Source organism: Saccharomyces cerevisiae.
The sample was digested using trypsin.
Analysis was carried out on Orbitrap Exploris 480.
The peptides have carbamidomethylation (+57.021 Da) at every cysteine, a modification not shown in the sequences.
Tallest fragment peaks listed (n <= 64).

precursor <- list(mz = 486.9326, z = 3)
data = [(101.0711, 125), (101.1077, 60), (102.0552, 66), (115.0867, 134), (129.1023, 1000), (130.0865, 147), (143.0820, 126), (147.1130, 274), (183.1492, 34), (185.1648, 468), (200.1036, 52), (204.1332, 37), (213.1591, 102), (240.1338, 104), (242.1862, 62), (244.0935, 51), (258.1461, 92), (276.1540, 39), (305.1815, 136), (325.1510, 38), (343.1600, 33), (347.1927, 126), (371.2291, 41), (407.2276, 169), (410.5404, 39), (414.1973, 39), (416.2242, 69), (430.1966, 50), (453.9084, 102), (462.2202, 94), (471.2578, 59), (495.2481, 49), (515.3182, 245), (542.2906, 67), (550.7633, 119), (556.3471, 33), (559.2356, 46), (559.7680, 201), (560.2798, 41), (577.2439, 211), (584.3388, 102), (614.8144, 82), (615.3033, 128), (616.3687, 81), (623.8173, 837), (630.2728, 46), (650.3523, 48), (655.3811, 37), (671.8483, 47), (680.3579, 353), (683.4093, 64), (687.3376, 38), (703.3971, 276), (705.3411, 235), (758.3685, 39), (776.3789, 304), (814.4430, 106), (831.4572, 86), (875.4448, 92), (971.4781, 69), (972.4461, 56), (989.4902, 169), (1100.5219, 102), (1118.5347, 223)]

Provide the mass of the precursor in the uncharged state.
Evaluating 3 × (m/z − 1.00728) gives 1457.776 Da.

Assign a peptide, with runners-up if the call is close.
VLKENVAKDDAEK (confident)

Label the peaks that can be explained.
immonium K at 101.11; immonium E at 102.06; y1-H2O at 129.10; y1-NH3 at 130.09; y1 at 147.11; a2 at 185.16; b2 at 213.16; int. LK at 242.19; int. EN at 244.09; y2-H2O at 258.15; y2 at 276.15; int. ENV-H2O at 325.15; int. ENV at 343.16; y3 at 347.19; int. LKE at 371.23; int. ENVA at 414.20; int. AKDD at 430.20; y12 3+ at 453.91; y4 at 462.22; int. KENV at 471.26; y9 2+ at 495.25; y10-H2O 2+ at 550.76; a5 at 556.35; y5-H2O at 559.24; y10 2+ at 559.77; y5 at 577.24; b5 at 584.34; y11-H2O 2+ at 614.81; y11-NH3 2+ at 615.30; y11 2+ at 623.82; y12-NH3 2+ at 671.85; y12 2+ at 680.36; b6 at 683.41; y6-H2O at 687.34; y6 at 705.34; y7-H2O at 758.37; y7 at 776.38; y8 at 875.44; y9-H2O at 971.48; y9 at 989.49; y10-H2O at 1100.52; y10 at 1118.53